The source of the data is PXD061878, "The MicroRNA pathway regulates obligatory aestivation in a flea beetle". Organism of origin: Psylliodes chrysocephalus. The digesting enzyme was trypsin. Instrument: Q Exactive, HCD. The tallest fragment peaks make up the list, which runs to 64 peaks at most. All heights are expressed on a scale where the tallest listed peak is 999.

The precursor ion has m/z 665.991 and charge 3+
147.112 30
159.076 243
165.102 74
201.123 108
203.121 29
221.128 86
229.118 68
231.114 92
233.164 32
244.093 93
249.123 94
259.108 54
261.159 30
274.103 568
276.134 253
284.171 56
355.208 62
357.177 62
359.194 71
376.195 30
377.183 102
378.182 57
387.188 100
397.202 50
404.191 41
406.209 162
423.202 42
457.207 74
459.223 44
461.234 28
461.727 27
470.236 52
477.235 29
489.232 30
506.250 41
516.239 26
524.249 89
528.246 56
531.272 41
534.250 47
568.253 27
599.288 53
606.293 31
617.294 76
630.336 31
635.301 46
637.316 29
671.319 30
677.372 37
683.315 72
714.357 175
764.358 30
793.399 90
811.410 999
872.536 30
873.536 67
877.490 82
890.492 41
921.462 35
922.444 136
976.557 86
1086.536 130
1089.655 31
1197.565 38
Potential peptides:
#1 SADLFTFQFQPPFDAHK	secure, 99%
Chemical formula: C95H130N22O26 | Theoretical neutral mass: 1994.9527 Da | Share of listed intensity explained: 79% | Bond coverage: 12 of 16 | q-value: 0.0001 | Source protein: Basement membrane-specific heparan sulfate proteoglycan core protein (PSYICH_LOCUS13547, A0A9P0D2X8) | Position in protein: 1453-1469
Peak annotations: [(811.41, "y7"), (274.10, "b3"), (276.13, "int FQ"), (159.08, "b2"), (714.36, "y6"), (406.21, "y7(2+)"), (922.44, "y8-NH3"), (1086.54, "y9"), (201.12, "int DL-CO"), (377.18, "int TFQ"), (387.19, "b4"), (249.12, "int FT"), (231.11, "int FT-H2O"), (793.40, "y7-H2O"), (524.25, "int FTFQ"), (221.13, "int FT-CO"), (457.21, "int PPFD"), (359.19, "a4"), (229.12, "int DL"), (355.21, "y3"), (284.17, "y2"), (528.25, "int PPFDA"), (599.29, "y5-H2O"), (470.24, "y4"), (397.20, "y7-H2O(2+)"), (534.25, "b5"), (635.30, "b6"), (423.20, "int FQF"), (404.19, "int QFQ"), (1197.57, "y10-NH3"), (921.46, "y8-H2O"), (233.16, "int LF-CO"), (147.11, "y1"), (764.36, "b7-H2O"), (261.16, "int LF"), (477.24, "int DLFT"), (461.23, "y8-H2O(2+)"), (568.25, "int PFDAH"), (461.73, "y8-NH3(2+)"), (516.24, "b5-H2O")]